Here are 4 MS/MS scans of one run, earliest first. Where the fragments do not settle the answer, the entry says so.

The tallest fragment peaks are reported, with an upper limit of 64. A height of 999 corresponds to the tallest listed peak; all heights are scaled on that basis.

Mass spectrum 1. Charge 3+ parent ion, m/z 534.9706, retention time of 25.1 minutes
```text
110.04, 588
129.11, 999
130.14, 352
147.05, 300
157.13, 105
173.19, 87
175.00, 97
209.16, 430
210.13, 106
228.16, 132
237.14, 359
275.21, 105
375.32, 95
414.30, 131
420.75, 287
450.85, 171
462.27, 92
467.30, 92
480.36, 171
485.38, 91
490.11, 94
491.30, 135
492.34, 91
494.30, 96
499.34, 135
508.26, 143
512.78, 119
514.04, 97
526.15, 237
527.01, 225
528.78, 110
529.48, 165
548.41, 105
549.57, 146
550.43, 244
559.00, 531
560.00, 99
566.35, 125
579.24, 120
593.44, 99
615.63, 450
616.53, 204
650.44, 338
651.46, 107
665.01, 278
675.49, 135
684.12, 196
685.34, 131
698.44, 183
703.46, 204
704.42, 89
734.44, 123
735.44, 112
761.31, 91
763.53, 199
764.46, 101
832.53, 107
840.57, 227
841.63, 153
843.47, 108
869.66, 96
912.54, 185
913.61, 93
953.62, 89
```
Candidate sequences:
  HVN(deam)GVAAIHSELVKK: highly likely
Theoretical neutral mass: 1601.8889 Da
Mass error: +0.6 ppm
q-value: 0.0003
Source protein: Alpha-1,4 glucan phosphorylase (TGME49_310670, S8EYF4)
Position in protein: 493-507
Species: Toxoplasma gondii
Residues the ladder does not order: H1-V2, N3-V5
Explained peaks: 110.04 (imm. H), 129.11 (y1-18), 147.05 (y1), 209.16 (a2), 237.14 (b2), 275.21 (y2), 420.75 (y7(2+)), 450.85 (b9(2+)), 491.30 (b5-17), 494.30 (b10(2+)), 508.26 (b5), 512.78 (y9(2+)), 548.41 (y10(2+)), 559.00 (b11(2+)), 579.24 (b6), 615.63 (b12(2+)), 650.44 (b7), 651.46 (b7+i), 665.01 (b13(2+)), 684.12 (y13(2+)), 703.46 (y6), 704.42 (y6+i), 763.53 (b8), 764.46 (b8+i), 840.57 (y7), 841.63 (y7+i), 953.62 (y8)

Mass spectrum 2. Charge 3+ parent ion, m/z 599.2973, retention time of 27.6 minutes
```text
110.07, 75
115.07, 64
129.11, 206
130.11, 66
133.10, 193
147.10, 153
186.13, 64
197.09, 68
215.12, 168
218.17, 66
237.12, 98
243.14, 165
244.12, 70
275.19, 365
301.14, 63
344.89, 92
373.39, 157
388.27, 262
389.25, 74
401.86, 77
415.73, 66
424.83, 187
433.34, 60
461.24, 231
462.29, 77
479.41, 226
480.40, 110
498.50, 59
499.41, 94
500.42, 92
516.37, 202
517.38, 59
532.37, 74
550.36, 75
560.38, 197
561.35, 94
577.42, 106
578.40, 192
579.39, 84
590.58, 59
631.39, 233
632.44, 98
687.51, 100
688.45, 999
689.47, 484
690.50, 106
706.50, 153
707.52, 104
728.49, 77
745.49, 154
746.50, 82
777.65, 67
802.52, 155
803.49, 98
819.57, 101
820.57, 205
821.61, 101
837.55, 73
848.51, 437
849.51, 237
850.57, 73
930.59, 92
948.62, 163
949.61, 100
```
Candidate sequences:
  EIVHVQGGQC(cam)GN(deam)QIGAK: highly likely
Theoretical neutral mass: 1794.8683 Da
Mass error: +1.0 ppm
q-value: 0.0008
Source protein: Tubulin beta chain (P10878)
Position in protein: 3-19
Species: Toxoplasma gondii
Residues the ladder does not order: E1-I2, V3-H4
Explained peaks: 110.07 (imm. H), 147.10 (y1), 215.12 (a2), 218.17 (y2), 243.14 (b2), 275.19 (y3), 344.89 (y7(2+) or b6-18(2+)), 388.27 (y4), 389.25 (y4+i), 401.86 (b8-18(2+)), 424.83 (y8(2+)), 461.24 (b4-18), 462.29 (b4-18+i), 479.41 (b4), 498.50 (y5-18), 499.41 (y5-17), 516.37 (y5), 550.36 (a5), 560.38 (b5-18), 561.35 (b5-18+i), 578.40 (b5), 579.39 (b5+i), 631.39 (y6), 632.44 (y6+i), 688.45 (y7), 689.47 (y7+i), 706.50 (b6), 745.49 (b7-18), 746.50 (b7-18+i), 777.65 (y15(2+)), 802.52 (b8-18), 803.49 (b8-18+i), 820.57 (b8), 821.61 (b8+i), 848.51 (y8), 849.51 (y8+i), 948.62 (b9), 949.61 (b9+i)

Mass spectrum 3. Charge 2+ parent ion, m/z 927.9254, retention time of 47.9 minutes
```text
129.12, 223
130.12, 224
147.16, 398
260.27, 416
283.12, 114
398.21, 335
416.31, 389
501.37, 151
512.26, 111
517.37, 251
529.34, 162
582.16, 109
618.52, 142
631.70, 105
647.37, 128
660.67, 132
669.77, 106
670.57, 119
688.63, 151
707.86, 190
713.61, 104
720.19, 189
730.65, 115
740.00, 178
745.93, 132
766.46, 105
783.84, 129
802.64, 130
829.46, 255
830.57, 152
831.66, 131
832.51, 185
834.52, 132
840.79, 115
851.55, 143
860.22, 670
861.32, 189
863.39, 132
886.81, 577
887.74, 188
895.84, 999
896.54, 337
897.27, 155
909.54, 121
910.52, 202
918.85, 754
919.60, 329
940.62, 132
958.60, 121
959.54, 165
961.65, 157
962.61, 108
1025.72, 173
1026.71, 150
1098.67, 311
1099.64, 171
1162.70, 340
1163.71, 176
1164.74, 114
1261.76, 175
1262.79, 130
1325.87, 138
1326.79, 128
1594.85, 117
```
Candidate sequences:
  EGNDLYHEMM(ox)TTGVIK selected as M+1: about even
  EGNDLYHEM(ox)MTTGVIK selected as M+1: about even
Same sequence; the site is what is uncertain.
Source protein: ATP synthase subunit beta (ATPB, A0A125YYY5)
Position in protein: 263-278
Species: Toxoplasma gondii
Explained peaks (top candidate): 129.12 (y1-18), 130.12 (y1-17), 147.16 (y1), 260.27 (y2), 283.12 (b3-18), 398.21 (b4-18), 416.31 (y4), 501.37 (a5), 512.26 (b5-17), 517.37 (y5), 529.34 (b5), 618.52 (y6), 720.19 (y12(2+) or b12(2+)), 829.46 (b7), 830.57 (b7+i), 834.52 (y14(2+)), 896.54 (y8), 918.85 (p-18(2+)), 958.60 (b8), 1025.72 (y9), 1162.70 (y10), 1163.71 (y10+i), 1594.85 (b14)

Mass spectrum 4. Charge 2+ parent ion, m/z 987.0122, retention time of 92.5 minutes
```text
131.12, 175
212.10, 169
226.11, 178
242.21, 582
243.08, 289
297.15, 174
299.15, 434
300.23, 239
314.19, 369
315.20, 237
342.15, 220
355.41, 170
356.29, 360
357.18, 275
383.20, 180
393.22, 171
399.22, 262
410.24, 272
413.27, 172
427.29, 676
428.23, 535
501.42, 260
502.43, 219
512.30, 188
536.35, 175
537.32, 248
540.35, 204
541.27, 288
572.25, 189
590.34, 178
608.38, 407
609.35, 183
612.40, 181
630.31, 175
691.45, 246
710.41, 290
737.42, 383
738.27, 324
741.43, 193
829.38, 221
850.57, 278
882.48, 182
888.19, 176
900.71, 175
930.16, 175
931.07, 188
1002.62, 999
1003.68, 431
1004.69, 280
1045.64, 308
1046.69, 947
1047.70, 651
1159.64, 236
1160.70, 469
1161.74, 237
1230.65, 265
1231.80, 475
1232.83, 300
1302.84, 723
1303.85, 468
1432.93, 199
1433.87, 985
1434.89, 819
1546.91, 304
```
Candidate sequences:
  IQNAIMAANPVLEAFGN(deam)AK: more likely than not
Explained peaks: 242.21 (b2), 356.29 (b3), 410.24 (b4-17), 427.29 (b4), 537.32 (y5), 540.35 (b5), 590.34 (y6-18), 608.38 (y6), 609.35 (y6+i), 737.42 (y7), 850.57 (y8), 1046.69 (y10), 1047.70 (y10+i), 1160.70 (y11), 1161.74 (y11+i), 1231.80 (y12), 1232.83 (y12+i), 1302.84 (y13), 1303.85 (y13+i), 1433.87 (y14), 1434.89 (y14+i), 1546.91 (y15)

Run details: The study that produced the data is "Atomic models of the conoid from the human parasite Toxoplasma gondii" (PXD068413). The material is from Toxoplasma gondii. Enzyme: trypsin. The spectra were recorded on Orbitrap Eclipse. Fragment masses are of low resolution, good to about 0.5 m/z.